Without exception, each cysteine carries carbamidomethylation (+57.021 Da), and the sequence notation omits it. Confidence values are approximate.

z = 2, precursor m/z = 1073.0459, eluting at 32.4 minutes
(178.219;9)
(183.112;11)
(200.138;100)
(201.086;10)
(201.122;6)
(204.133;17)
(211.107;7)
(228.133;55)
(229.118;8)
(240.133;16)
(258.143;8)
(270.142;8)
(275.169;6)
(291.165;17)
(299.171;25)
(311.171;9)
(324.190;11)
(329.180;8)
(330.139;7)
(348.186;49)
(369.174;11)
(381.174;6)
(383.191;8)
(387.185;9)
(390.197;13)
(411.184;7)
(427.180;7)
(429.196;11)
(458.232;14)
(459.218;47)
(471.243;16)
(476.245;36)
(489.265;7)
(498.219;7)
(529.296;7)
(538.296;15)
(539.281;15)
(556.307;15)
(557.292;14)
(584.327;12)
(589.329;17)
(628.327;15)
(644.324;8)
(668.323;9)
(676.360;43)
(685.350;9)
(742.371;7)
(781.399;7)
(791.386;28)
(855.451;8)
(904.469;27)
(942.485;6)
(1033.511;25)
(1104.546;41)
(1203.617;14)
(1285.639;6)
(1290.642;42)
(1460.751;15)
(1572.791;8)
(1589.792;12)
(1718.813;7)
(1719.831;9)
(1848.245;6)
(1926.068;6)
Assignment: NIAKEEGISVAELDSIQGSGK
Confidence: confident, 99%
Formula: C90H153N25O35
Theoretical neutral mass: 2144.0961 Da
Error: -8.8 ppm
Share of listed intensity explained: 80%
Protein match: Dihydrolipoamide acetyltransferase component of pyruvate dehydrogenase complex (Fjoh_4988, A5F9X8)
Position in protein: 132-152
Order not shown by the fragments: N1-I2, K4-E5, G20-K21
Interpreted peaks:
- y2, 204.133
- y3, 291.165
- y4, 348.186
- y5, 476.245
- y6, 589.329
- y7, 676.360
- y8, 791.386
- y9, 904.469
- y10, 1033.511
- y11, 1104.546
- y12, 1203.617
- y13, 1290.642
- y15, 1460.751
- y16, 1589.792
- b2, 228.133
- b3, 299.171
- b5, 556.307
- b6, 685.350
- b7, 742.371
- b8, 855.451
- b9, 942.485
- y5-H2O, 458.232
- y5-NH3, 459.218
- b2-NH3, 211.107
- b5-H2O, 538.296
- b5-NH3, 539.281
- b6-NH3, 668.323
- a2, 200.138
- internal-IS-H2O, 183.112
- internal-AE, 201.086
- internal-IS, 201.122
- internal-LD, 229.118
- internal-KE-H2O, 240.133
- internal-KE, 258.143
- internal-AKE-H2O, 311.171
- internal-AKE, 329.180
- internal-QGSG, 330.139
- internal-KEE-H2O, 369.174
- internal-KEE, 387.185
- internal-EEGI, 429.196

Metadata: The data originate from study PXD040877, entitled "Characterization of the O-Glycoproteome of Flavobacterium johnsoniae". Sample source (organism): Flavobacterium johnsoniae UW101. The sample: strain: UW101; material: soluble fraction; extract: SDS-PAGE gel bands, trypsin digest. Protein cleavage by trypsin. Instrument for these spectra: Orbitrap Fusion Lumos.